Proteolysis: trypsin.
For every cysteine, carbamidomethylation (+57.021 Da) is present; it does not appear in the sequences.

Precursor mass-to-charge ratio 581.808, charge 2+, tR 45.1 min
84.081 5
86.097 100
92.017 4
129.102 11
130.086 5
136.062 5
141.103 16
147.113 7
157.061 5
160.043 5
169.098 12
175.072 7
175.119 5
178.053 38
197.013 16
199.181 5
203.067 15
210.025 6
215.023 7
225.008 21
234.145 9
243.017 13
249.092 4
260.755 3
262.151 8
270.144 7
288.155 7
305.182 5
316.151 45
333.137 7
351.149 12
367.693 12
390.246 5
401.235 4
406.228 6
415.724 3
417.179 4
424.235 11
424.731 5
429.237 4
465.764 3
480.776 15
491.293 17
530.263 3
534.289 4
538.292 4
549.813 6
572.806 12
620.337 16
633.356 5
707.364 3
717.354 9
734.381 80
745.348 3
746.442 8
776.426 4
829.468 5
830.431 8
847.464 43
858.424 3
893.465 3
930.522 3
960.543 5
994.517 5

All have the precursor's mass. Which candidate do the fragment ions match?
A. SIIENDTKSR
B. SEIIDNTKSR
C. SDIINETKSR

Answer: C, SDIINETKSR. Totals of matched b and y ions: 5 for A, 5 for B and 15 for C.

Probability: 99%
Peak identities: 86.097 (imm. L/I), 734.381 (y6), 316.151 (b3), 847.464 (y7), 491.293 (y4), 620.337 (y5), 203.067 (b2), 480.776 (y8^2), 367.693 (y6^2), 572.806 (precursor-H2O^2), 424.235 (y7^2), 717.354 (y6-NH3), 830.431 (y7-NH3), 262.151 (y2), 288.155 (a3), 175.072 (a2), 175.119 (y1), 84.081 (imm. K-NH3), 390.246 (y3), 960.543 (y8), 429.237 (b4), 538.292 (y9^2), 415.724 (y7-NH3^2)